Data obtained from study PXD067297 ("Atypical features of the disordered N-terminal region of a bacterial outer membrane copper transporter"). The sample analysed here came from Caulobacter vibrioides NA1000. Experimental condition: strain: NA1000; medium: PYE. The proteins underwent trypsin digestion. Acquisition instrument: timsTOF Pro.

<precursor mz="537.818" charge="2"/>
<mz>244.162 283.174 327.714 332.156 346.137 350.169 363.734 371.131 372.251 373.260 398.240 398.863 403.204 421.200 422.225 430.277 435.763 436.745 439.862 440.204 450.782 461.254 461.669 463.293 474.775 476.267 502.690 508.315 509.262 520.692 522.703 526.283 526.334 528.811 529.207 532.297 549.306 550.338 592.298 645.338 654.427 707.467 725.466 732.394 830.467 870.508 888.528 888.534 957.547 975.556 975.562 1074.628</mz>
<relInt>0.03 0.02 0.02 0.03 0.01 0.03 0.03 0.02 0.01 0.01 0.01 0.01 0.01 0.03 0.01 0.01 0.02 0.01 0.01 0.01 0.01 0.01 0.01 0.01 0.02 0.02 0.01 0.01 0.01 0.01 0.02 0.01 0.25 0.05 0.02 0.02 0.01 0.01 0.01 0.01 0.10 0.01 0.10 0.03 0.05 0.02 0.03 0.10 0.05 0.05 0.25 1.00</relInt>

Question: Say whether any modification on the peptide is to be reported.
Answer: No modification to report.

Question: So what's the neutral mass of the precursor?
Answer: The calculation (m/z − 1.00728) × 2 returns 1073.621 Da.

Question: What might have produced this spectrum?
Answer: VSYAKPGKPK
Estimated probability: 99%

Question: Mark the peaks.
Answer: prec 1074.628, y5 526.334, y9 975.562, y7 725.466, y6 654.427, prec-H2O^2 528.811, y9-H2O 957.547, b3 350.169, b4 421.200, y2 244.162, b3-H2O 332.156, y8 888.528, y6^2 327.714, internal-KPG 283.174, b4-H2O 403.204, b5 549.306

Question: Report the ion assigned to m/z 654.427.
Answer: For m/z 654.427, the assignment is y6: the last 6 residues (KPGKPK), charge 1+.